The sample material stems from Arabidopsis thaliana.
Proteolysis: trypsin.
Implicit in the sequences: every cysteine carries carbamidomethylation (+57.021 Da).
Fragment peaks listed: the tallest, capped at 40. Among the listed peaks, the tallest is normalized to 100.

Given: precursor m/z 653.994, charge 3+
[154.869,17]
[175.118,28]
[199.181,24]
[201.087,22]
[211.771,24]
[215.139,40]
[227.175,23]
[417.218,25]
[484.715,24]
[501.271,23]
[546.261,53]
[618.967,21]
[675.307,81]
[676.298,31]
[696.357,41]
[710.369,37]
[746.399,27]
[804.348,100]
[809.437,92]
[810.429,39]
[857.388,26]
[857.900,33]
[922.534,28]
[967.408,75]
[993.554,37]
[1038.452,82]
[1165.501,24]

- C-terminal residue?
  R (arginine).

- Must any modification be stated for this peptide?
  No.

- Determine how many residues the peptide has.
  Its length is 17 residues.

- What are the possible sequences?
  VPLAGEELIAYEEEQNR, 0.99

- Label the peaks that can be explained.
  y6 = 804.348; b8 = 809.437; y8 = 1038.452; y5 = 675.307; y7 = 967.408; y4 = 546.261; b7 = 696.357; b10 = 993.554; y1 = 175.118; b9 = 922.534; y3 = 417.218; LI-CO internal = 199.181; LI internal = 227.175

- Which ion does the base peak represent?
  m/z 804.348, ion y6, the last 6 residues (EEEQNR), charge 1+.

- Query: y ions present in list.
  y1, y3, y4, y5, y6, y7 and y8.

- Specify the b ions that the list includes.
  b7, b8, b9 and b10.